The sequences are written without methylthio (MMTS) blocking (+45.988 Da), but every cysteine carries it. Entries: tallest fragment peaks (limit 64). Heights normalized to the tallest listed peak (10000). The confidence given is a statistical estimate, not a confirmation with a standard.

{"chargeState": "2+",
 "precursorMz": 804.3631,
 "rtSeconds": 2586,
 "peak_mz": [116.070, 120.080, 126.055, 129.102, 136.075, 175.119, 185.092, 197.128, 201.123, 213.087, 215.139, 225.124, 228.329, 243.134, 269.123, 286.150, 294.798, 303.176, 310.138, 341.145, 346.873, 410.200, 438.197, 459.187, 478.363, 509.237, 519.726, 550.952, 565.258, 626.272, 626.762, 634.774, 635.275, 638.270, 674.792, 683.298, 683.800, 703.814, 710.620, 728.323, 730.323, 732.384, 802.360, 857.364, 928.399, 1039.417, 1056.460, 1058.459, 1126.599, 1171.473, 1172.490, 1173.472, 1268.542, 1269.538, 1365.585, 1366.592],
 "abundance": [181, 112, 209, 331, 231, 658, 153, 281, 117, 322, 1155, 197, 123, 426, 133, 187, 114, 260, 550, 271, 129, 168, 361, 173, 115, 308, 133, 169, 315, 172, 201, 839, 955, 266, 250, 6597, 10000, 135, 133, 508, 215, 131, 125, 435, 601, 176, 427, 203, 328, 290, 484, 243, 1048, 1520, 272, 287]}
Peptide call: ELPPDQAEYCIQR
ID confidence: secure
Modifications: only the fixed ones
Formula: C68H106N18O23S2
Error: -0.2 ppm
Matched intensity: 85%
Cleavages seen: 10 of 12
Source protein: Alpha-actinin, sarcomeric (LOC103514051, A0A3Q0J343)
Protein's organism: Diaphorina citri
Measured neutral mass: 1606.712 Da
Peak identities:
175.119,y1
303.176,y2
565.258,y4
728.323,y5
857.364,y6
928.399,y7
1056.460,y8
1171.473,y9
1268.542,y10
634.774,y10++
1365.585,y11
683.298,y11++
243.134,b2
286.150,y2-NH3
519.726,y8-H2O++
674.792,y11-NH3++
225.124,b2-H2O
215.139,a2
185.092,internal-PD-CO
213.087,internal-PD
310.138,internal-PPD
341.145,internal-PDQ
438.197,internal-PPDQ
509.237,internal-PPDQA
136.075,immonium Y
635.275,y10++ M+1
683.800,y11++ M+1
1269.538,y10 M+1
1366.592,y11 M+1

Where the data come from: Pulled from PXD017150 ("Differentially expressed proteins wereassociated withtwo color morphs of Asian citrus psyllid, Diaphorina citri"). Sample: Diaphorina citri. enzyme=trypsin. The peptides were measured on Q Exactive.